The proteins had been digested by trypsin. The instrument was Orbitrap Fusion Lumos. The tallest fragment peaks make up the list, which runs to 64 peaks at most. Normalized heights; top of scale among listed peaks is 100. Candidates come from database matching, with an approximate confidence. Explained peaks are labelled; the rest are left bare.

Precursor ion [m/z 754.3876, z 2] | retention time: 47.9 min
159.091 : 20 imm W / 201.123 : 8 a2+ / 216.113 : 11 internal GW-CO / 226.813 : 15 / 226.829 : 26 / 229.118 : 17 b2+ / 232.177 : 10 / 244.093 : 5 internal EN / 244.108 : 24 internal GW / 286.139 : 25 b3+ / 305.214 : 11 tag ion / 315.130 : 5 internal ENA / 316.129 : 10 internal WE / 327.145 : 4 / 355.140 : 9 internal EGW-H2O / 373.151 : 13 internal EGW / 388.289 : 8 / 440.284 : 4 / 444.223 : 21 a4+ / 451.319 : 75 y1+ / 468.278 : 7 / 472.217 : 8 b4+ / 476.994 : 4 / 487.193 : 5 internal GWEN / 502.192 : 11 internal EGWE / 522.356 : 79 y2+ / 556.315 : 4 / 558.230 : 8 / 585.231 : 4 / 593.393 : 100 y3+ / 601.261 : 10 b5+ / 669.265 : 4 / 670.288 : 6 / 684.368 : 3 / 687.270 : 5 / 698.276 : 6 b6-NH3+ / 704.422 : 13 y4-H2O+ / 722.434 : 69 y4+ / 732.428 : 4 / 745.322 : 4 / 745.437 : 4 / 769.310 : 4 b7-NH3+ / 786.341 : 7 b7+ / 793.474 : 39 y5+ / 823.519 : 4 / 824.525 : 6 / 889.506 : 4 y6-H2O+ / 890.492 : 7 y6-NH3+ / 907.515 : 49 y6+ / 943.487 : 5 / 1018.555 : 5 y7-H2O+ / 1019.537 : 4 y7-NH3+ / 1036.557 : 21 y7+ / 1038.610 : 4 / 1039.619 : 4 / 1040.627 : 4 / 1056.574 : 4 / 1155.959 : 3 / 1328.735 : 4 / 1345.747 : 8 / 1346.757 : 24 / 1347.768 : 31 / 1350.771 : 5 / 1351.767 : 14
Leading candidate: VEGWENAEAAK(+304.21) (prob. 99%)
Molecular formula: C60[13C]7H103N15[15N]2O22 | Calculated monoisotopic mass: 1506.7639 Da | Precursor error: -2.2 ppm | Bond coverage: 9 of 10 | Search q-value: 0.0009 | Precursor neutral mass: 1506.761 Da | Residues the ladder does not order: V1-E2